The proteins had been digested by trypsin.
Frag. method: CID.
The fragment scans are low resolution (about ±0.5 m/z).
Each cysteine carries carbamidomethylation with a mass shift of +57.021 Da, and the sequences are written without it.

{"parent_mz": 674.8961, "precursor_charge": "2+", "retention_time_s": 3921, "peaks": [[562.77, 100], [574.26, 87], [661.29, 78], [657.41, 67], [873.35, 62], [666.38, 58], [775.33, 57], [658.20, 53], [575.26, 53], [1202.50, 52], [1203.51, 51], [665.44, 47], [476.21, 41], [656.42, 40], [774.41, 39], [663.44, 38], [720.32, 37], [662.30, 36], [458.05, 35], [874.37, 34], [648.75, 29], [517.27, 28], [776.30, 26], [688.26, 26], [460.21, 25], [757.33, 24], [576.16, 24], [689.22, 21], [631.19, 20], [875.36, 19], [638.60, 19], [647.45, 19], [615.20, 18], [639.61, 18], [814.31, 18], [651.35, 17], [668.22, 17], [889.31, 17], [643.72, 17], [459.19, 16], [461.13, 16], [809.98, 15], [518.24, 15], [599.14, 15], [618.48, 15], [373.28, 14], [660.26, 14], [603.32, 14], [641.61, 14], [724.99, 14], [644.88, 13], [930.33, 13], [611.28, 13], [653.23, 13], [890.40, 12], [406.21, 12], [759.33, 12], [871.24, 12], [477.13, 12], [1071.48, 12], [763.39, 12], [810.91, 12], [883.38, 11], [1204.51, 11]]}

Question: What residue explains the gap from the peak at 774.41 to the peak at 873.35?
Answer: Peak-to-peak difference 98.94; matches valine (V), residue mass 99.07.

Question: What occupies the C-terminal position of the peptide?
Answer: That is lysine (K).

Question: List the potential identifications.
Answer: GAFTVVLSGGSLIK 99%

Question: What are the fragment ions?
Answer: y(3) = 373.28, y(4) = 460.21, y(5) = 517.27, y(6) = 574.26, y(7) = 661.29, y(8) = 774.41, y(9) = 873.35, b(5) = 476.21, b(7) = 688.26, b(8) = 775.33, b(10) = 889.31, b(13) = 1202.50, b(5)-H2O = 458.05, b(9)-H2O = 814.31, b(12)-H2O = 1071.48, b(8)-H2O or y(8)-NH3 = 757.33, b(5) iso1 = 477.13, y(7) iso1 = 662.30, b(8) iso1 = 776.30, y(9) iso1 = 874.37

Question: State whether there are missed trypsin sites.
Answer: The peptide contains none.

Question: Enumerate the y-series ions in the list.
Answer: y3, y4, y5, y6, y7, y8 and y9.